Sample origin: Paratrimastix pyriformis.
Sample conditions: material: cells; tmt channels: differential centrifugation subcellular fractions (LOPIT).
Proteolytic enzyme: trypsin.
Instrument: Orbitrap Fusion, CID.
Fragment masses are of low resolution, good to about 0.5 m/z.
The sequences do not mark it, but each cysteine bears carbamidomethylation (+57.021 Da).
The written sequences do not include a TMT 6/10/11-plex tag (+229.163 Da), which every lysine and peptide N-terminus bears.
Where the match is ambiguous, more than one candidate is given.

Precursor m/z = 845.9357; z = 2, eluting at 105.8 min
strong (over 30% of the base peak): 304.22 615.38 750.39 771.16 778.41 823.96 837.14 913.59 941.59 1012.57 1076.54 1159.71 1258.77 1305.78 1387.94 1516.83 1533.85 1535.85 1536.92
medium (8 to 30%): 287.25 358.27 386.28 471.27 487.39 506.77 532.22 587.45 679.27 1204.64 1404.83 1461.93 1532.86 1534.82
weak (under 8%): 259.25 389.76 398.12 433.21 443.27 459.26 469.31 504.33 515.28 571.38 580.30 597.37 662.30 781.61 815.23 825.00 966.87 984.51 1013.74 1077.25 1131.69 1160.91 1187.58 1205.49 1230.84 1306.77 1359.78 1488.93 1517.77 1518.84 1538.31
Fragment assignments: 304.22 -> y2, 433.21 -> y3, 532.22 -> y4, 679.27 -> y5, 750.39 -> y6, 913.59 -> y7, 1076.54 -> y8, 1204.64 -> y9, 1305.78 -> y10, 1404.83 -> y11, 287.25 -> b1, 386.28 -> b2, 487.39 -> b3, 615.38 -> b4, 778.41 -> b5, 941.59 -> b6, 1012.57 -> b7, 1159.71 -> b8, 1258.77 -> b9, 1516.83 -> b11, 515.28 -> y4-NH3, 662.30 -> y5-NH3, 1187.58 -> y9-NH3, 469.31 -> b3-H2O, 597.37 -> b4-H2O, 259.25 -> a1, 358.27 -> a2, 459.26 -> a3, 587.45 -> a4, 984.51 -> a7, 1131.69 -> a8, 1359.78 -> a10, 837.14 -> precursor-H2O(2+), 1013.74 -> b7 13C, 1205.49 -> y9 13C, 1306.77 -> y10 13C, 1517.77 -> b11 13C
Peptide candidates:
1. GVTQYYAFVEER | confident
Modified residues: only the fixed ones; Precursor error: +0.2 ppm; Matched intensity: 64%; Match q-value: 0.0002; Precursor neutral mass: 1689.857 Da; Order taken from the database: none